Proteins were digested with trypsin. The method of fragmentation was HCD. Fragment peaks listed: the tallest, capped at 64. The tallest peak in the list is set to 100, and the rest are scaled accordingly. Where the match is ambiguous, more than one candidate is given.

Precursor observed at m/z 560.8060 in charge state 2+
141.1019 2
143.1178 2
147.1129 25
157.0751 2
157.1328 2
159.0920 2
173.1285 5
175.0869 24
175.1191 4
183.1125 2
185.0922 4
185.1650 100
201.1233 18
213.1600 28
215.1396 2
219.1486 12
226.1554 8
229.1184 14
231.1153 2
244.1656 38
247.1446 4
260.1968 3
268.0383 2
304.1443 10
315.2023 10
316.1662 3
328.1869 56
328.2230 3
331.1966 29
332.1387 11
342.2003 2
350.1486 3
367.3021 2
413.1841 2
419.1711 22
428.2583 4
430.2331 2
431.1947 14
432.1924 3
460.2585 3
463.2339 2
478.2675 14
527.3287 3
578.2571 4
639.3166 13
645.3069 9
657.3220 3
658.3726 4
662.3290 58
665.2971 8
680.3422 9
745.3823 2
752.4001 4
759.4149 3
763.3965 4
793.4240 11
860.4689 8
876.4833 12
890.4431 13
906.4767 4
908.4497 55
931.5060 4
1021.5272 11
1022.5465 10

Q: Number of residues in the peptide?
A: 9 residues long.

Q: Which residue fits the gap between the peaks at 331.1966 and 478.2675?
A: Observed 147.0709, residue mass 147.0684, matched to phenylalanine (F).

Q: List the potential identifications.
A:
* VIDLW[Oxidation]FSPK 0.90

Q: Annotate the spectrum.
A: 147.1129 -> y1; 244.1656 -> y2; 331.1966 -> y3; 478.2675 -> y4; 680.3422 -> y5; 793.4240 -> y6; 908.4497 -> y7; 1021.5272 -> y8; 213.1600 -> b2; 328.1869 -> b3; 226.1554 -> y2-H2O; 460.2585 -> y4-H2O; 662.3290 -> y5-H2O; 890.4431 -> y7-H2O; 185.1650 -> a2; 185.0922 -> internal-SP; 201.1233 -> internal-ID-CO; 229.1184 -> internal-ID; 316.1662 -> internal-LW[Oxidation]; 342.2003 -> internal-IDL; 350.1486 -> internal-W[Oxidation]F; 431.1947 -> internal-DLW[Oxidation]; 463.2339 -> internal-LW[Oxidation]F; 578.2571 -> internal-DLW[Oxidation]F; 159.0920 -> immonium W

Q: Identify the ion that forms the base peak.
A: m/z 185.1650 represents a2, namely the first 2 residues (VI), charge 1+, minus CO.

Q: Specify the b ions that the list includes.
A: b2 and b3.